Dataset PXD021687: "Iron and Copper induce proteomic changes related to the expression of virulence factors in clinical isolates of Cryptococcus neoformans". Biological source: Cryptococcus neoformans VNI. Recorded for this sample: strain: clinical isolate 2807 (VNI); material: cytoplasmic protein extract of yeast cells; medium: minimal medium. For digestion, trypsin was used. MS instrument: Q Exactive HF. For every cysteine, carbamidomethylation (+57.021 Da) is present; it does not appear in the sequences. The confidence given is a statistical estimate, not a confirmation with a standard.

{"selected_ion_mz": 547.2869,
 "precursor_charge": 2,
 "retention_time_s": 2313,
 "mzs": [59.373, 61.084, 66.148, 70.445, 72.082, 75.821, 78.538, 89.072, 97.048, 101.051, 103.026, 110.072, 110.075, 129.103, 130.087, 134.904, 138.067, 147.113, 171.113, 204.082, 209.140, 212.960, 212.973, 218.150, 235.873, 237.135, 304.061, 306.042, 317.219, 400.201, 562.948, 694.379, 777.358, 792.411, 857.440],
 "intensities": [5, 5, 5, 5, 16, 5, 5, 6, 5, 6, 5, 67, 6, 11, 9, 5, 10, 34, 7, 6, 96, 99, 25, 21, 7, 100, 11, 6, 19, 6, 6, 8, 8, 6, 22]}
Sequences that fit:
1. HVYVYDVAK (99%)
Formula: C52H76N12O14
Precursor mass error: -1.0 ppm
From protein: Cell cycle arrest protein BUB3 (CNAG_02267, J9VSH2)
Order not fixed by the main ion series: H1-V2, V4-D6
Assigned peaks:
72.082  Imm-V
110.072  Imm-H
129.103  y1-18
130.087  y1-17
147.113  y1
171.113  int. VA
209.140  a2
218.150  y2
237.135  b2
317.219  y3
400.201  b3
694.379  y6
777.358  b6
857.440  y7